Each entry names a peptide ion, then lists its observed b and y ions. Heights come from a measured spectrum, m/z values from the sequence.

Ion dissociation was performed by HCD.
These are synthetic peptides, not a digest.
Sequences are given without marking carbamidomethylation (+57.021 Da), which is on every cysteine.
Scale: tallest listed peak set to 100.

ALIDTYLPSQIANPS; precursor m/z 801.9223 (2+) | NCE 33
> 106.050 1 "y1"
> 185.128 15 "b2"
> 203.103 100 "y2"
> 298.213 5 "b3"
> 317.146 11 "y3"
> 388.183 1 "y4"
> 413.239 5 "b4"
> 501.267 2 "y5"
> 514.287 8 "b5"
> 677.350 20 "b6"
> 790.435 9 "b7"
> 813.410 12 "y8"
> 926.494 3 "y9"
> 1102.578 3 "b10"
> 1215.662 1 "b11"
> 1286.699 1 "b12"

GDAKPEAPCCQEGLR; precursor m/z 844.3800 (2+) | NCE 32
> 173.056 1 "b2"
> 175.119 2 "y1"
> 244.093 2 "b3"
> 345.224 5 "y3"
> 372.188 3 "b4"
> 469.241 2 "b5"
> 474.267 1 "y4"
> 510.223 4 "y8++"
> 545.742 4 "y9++"
> 598.283 3 "b6"
> 602.326 1 "y5"
> 658.790 22 "y11++"
> 669.320 7 "b7"
> 722.837 8 "y12++"
> 758.356 12 "y13++"
> 762.356 1 "y6"
> 922.387 2 "y7"
> 1019.440 40 "y8"
> 1090.477 18 "y9"
> 1219.519 5 "y10"
> 1316.572 100 "y11"
> 1444.667 1 "y12"

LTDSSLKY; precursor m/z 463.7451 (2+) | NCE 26
> 182.081 12 "y1"
> 215.139 38 "b2"
> 310.176 12 "y2"
> 330.166 3 "b3"
> 373.208 1 "b7++"
> 407.203 4 "y7++"
> 417.198 2 "b4"
> 423.260 3 "y3"
> 504.230 5 "b5"
> 510.292 5 "y4"
> 597.324 19 "y5"
> 617.314 3 "b6"
> 712.351 100 "y6"
> 745.409 3 "b7"
> 813.399 72 "y7"

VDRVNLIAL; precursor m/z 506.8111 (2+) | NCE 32
> 132.102 30 "y1"
> 203.139 36 "y2"
> 292.661 5 "b5++"
> 349.203 7 "b6++"
> 371.204 2 "b3"
> 470.272 1 "b4"
> 584.315 18 "b5"
> 697.399 100 "b6"
> 810.483 53 "b7"
> 881.520 25 "b8"
> 913.547 1 "y8"

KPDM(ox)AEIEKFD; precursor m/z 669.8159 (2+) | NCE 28
> 134.045 1 "y1"
> 226.155 20 "b2"
> 281.113 54 "y2"
> 341.182 14 "b3"
> 409.208 33 "y3"
> 488.217 2 "b4"
> 529.763 12 "b9++"
> 538.251 11 "y4"
> 559.254 2 "b5"
> 603.297 100 "b10++"
> 605.768 18 "y10++"
> 651.335 8 "y5"
> 688.297 18 "b6"
> 780.377 3 "y6"
> 801.381 41 "b7"
> 851.415 4 "y7"
> 930.424 94 "b8"
> 998.450 7 "y8"
> 1058.519 34 "b9"
> 1113.477 7 "y9"
> 1210.530 9 "y10"

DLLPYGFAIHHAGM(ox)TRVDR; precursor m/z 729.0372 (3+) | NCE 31
> 175.119 28 "y1"
> 229.118 83 "b2"
> 342.202 7 "b3"
> 529.762 3 "y9++"
> 598.291 12 "y10++"
> 654.833 7 "y11++"
> 690.352 11 "y12++"
> 696.857 5 "b13++"
> 763.886 2 "y13++"
> 792.397 35 "y14++"
> 793.398 14 "y6"
> 873.928 21 "y15++"
> 922.455 100 "y16++"
> 978.997 3 "y17++"

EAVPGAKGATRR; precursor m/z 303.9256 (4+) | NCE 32
> 175.119 30 "y1"
> 216.638 1 "y3++"
> 252.156 1 "y4++"
> 272.831 5 "y8+++"
> 280.667 14 "y5++"
> 305.182 24 "y9+++"
> 344.714 21 "y6++"
> 380.233 17 "y7++"
> 408.744 100 "y8++"
> 432.268 1 "y3"
> 457.270 17 "y9++"
> 503.305 2 "y4"
> 542.323 1 "y11++"
> 560.326 11 "y5"
> 688.421 2 "y6"

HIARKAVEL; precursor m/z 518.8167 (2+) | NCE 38
> 132.102 15 "y1"
> 251.150 39 "b2"
> 339.214 21 "b6++"
> 388.748 23 "b7++"
> 453.269 29 "b8++"
> 677.421 15 "b6"
> 776.489 9 "b7"
> 786.483 100 "y7"
> 899.567 62 "y8"

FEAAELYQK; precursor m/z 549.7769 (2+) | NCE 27
> 147.113 12 "y1"
> 275.171 5 "y2"
> 277.118 64 "b2"
> 348.155 17 "b3"
> 411.721 2 "y7++"
> 419.193 3 "b4"
> 438.235 8 "y3"
> 551.319 10 "y4"
> 661.319 4 "b6"
> 680.361 16 "y5"
> 751.398 23 "y6"
> 822.436 100 "y7"
> 951.478 15 "y8"

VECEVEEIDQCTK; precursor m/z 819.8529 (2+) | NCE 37
> 147.113 18 "y1"
> 229.118 100 "b2"
> 248.160 31 "y2"
> 389.149 94 "b3"
> 408.191 99 "y3"
> 518.192 17 "b4"
> 536.250 54 "y4"
> 617.260 3 "b5"
> 651.277 83 "y5"
> 764.361 45 "y6"
> 893.403 40 "y7"
> 1022.446 60 "y8"
> 1121.514 38 "y9"
> 1250.557 10 "y10"
> 1410.588 5 "y11"